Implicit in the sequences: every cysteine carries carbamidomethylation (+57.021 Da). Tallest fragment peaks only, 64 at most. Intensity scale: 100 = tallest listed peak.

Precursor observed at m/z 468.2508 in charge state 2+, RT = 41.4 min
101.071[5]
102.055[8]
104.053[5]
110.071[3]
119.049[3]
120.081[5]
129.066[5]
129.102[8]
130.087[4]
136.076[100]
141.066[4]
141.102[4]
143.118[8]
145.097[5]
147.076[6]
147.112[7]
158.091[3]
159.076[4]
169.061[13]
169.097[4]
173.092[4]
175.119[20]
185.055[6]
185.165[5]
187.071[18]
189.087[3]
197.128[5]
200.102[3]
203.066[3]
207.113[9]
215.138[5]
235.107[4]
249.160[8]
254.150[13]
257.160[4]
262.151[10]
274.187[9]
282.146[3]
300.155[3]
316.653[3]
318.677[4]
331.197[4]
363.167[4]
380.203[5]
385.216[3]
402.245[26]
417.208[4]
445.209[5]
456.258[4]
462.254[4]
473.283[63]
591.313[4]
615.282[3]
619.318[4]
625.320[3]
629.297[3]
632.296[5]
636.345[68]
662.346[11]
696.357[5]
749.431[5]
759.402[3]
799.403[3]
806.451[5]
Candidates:
* EGIYAQVR, firm, 99%
Mods: none | Formula: C41H66N12O13 | Calculated mass: 934.4872 Da | Precursor mass error: -0.2 ppm | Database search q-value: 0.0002 | Residues whose order the peaks leave open: none
Peak annotations:
101.071,immonium Q
102.055,a1
136.076,immonium Y
158.091,y1-NH3
159.076,a2
169.061,b2-H2O
175.119,y1
187.071,b2
200.102,int. AQ
207.113,int. YA-CO
235.107,int. YA
257.160,y2-NH3
274.187,y2
282.146,b3-H2O
300.155,b3
318.677,y5²⁺
363.167,int. YAQ
385.216,y3-NH3
402.245,y3
445.209,b4-H2O
456.258,y4-NH3
473.283,y4
619.318,y5-NH3
636.345,y5
749.431,y6
806.451,y7

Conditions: Peptides were produced with trypsin as the protease. The fragmentation method was HCD, and the measurements were made on Q Exactive HF.